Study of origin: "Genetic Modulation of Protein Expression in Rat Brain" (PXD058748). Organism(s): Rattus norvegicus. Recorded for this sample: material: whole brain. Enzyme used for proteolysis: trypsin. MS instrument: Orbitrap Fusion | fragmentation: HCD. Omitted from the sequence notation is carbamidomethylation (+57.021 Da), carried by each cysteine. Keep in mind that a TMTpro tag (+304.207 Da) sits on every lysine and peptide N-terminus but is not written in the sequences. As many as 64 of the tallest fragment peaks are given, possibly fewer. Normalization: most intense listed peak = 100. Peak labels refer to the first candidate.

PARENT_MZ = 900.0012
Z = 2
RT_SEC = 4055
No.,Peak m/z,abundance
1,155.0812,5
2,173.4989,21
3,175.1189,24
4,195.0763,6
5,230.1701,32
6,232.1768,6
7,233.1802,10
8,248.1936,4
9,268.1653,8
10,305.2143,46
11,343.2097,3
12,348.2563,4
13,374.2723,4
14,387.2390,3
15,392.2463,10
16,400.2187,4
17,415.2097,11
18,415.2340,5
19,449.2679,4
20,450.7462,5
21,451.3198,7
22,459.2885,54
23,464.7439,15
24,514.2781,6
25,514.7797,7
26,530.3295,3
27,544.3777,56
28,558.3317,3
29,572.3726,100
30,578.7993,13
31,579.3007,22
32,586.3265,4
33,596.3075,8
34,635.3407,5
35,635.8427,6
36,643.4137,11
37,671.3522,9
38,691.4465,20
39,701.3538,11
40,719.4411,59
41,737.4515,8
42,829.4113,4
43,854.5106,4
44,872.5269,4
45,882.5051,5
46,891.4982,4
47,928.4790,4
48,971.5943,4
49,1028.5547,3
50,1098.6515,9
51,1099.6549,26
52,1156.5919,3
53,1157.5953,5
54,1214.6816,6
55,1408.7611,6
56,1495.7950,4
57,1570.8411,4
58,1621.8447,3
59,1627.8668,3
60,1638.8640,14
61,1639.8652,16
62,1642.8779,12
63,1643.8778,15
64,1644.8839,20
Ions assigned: y1 175.12, y4 530.33, y5 643.41, y9 1098.65, b1 392.25, b2 449.27, b3 586.33, b4 701.35, b5 829.41, b6 928.48, b6^2 464.74, b7^2 514.28, b8 1156.59, b8^2 578.80, b9^2 635.34, y3-17 400.22, a3 558.33, tag ion 305.21, b7^2 M+1 514.78, b9^2 M+1 635.84
Peptide matches:
1. SGHDQVVELLLER (99%)
Elemental formula: C72[13C]7H132N20[15N]2O25; Matched intensity: 23%; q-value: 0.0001; Residues the ladder does not order: L10-E12